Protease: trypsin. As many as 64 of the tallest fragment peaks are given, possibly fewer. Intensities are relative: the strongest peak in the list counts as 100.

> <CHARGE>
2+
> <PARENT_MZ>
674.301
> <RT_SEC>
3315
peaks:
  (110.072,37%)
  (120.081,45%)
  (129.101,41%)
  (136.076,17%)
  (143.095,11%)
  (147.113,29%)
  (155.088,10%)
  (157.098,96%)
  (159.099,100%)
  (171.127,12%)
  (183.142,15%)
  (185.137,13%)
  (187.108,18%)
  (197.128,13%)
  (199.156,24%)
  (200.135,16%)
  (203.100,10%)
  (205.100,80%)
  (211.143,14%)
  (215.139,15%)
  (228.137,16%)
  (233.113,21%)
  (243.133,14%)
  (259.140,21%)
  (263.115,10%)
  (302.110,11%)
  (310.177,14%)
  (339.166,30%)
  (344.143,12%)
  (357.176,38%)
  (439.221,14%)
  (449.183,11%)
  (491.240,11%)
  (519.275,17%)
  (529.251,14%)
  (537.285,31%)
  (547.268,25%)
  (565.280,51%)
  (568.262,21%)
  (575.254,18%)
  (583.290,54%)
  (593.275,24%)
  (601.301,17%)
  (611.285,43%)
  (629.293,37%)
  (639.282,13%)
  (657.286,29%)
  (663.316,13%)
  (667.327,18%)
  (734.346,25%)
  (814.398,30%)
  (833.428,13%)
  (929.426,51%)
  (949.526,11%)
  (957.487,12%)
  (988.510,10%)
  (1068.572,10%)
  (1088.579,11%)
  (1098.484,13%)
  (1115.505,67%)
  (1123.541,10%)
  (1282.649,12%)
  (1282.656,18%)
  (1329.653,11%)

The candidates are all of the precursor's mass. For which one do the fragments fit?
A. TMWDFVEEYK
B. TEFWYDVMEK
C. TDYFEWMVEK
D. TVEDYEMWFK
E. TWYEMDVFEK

A: TMWDFVEEYK. The b and y ion matches total 8 for A, 1 for B, 1 for C, 1 for D and 1 for E.

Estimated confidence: 99%
Assigned peaks: immonium F = 120.081, y(1)-H2O = 129.101, immonium Y = 136.076, y(1) = 147.113, a(2) = 205.100, y(2) = 310.177, y(3) = 439.221, internal-WDF = 449.183, y(4) = 568.262, y(5) = 667.327, y(6) = 814.398, y(7) = 929.426, y(8)-NH3 = 1098.484, y(8) = 1115.505